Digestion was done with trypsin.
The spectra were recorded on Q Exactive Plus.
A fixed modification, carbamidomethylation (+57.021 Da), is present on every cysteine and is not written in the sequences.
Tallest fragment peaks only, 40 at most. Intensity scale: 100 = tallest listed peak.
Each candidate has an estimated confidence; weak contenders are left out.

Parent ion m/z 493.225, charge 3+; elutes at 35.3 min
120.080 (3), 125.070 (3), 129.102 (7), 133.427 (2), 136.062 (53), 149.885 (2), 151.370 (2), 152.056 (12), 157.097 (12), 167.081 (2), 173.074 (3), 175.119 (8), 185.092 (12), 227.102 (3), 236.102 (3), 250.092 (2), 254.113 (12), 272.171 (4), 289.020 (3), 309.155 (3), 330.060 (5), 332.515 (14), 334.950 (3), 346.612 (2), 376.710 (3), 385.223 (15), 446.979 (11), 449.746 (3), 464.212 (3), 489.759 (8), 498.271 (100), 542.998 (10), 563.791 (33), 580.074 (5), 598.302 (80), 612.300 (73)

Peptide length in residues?
A total of 12 residues.

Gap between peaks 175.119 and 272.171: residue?
The difference is 97.052, which corresponds to proline (P), residue mass 97.053.

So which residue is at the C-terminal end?
Residue: arginine (R).

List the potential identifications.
{"SPS[Phospho]MPENLNRPR": "confident"}

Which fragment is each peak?
a2	157.097
b2-H2O	167.081
y1	175.119
b2	185.092
internal PE	227.102
b3-H3PO4	254.113
y2	272.171
y6-NH3(2+)	376.710
y6(2+)	385.223
y7(2+)	449.746
y11(3+)	464.212
y8-NH3(2+)	489.759
y8(2+)	498.271
y9(2+)	563.791
y10-H3PO4(2+)	598.302